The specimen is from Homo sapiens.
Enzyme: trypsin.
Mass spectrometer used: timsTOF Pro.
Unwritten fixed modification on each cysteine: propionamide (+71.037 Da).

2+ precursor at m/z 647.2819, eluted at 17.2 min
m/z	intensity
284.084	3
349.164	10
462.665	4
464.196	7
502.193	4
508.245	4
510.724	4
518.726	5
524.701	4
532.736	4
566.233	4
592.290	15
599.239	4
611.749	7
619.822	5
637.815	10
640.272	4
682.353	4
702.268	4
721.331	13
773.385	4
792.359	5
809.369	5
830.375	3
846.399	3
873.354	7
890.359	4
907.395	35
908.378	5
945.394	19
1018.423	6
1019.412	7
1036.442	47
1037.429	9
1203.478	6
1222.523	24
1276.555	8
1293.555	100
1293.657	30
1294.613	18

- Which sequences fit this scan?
  AWEDAEKDCR [99%]

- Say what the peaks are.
  349.164: y2; 464.196: y3; 502.193: b4; 518.726: y8++; 592.290: y4; 702.268: b6; 721.331: y5; 792.359: y6; 830.375: b7; 890.359: y7-NH3; 907.395: y7; 945.394: b8; 1018.423: y8-H2O; 1019.412: y8-NH3; 1036.442: y8; 1222.523: y9; 1293.555: p

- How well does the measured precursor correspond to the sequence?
  The calculated m/z equals 647.2801; accordingly, the error equals +2.9 ppm.